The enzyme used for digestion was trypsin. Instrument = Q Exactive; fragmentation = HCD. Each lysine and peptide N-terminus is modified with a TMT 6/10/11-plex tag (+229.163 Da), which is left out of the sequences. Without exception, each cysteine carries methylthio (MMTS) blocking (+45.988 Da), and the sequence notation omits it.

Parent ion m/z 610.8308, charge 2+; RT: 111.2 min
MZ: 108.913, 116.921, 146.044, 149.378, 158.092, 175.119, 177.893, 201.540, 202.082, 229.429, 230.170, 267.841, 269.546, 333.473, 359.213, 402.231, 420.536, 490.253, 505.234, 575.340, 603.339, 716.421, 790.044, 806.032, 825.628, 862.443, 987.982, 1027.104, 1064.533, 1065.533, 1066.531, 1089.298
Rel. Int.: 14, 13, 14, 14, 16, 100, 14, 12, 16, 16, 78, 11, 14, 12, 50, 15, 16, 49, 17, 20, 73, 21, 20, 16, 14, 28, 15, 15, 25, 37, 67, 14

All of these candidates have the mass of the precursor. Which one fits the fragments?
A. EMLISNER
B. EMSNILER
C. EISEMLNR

A
Count the b and y ions that match: 7 for A, 4 for B and 3 for C.

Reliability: highly likely, 95%
Interpreted peaks: 175.12 y1; 230.17 intact tag; 603.34 b3; 359.21 b1; 490.25 b2; 862.44 y7; 716.42 b4; 575.34 a3; 505.23 y4; 202.08 int. SN; 158.09 y1-NH3